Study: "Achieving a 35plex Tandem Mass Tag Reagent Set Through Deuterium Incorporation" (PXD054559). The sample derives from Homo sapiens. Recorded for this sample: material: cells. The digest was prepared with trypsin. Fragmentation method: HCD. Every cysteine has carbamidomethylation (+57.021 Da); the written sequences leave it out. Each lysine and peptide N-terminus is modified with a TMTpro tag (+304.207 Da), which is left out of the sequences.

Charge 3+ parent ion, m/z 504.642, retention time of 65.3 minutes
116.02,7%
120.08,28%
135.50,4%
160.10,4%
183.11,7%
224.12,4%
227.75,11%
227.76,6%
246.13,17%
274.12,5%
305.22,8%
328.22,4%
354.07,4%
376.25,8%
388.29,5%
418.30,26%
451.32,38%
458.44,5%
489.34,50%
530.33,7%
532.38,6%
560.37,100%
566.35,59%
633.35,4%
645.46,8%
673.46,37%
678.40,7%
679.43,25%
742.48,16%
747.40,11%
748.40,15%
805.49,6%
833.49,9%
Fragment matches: 451.32 is y1 +K; 566.35 is y2 +D; 679.43 is y3 +L; 418.30 is b1 +L; 489.34 is b2 +A; 560.37 is b3 +A; 673.46 is b4 +L; 833.49 is b5 +C; 532.38 is a3; 645.46 is a4; 805.49 is a5; 246.13 is internal-LC-CO; 274.12 is internal-LC; 305.22 is intact tag
Match: LAALCLDK
Confidence: high, 99%
Next best: n/a
Formula: C55[13C]14H120N12[15N]4O18S
Calculated mass: 1510.9038 Da
Explained intensity: 72%
Bond coverage: 7 of 7
Source protein: F-box/LRR-repeat protein 18 (FBXL18, Q96ME1)
Organism: Homo sapiens
Observed mass: 1510.904 Da
Order taken from the database: none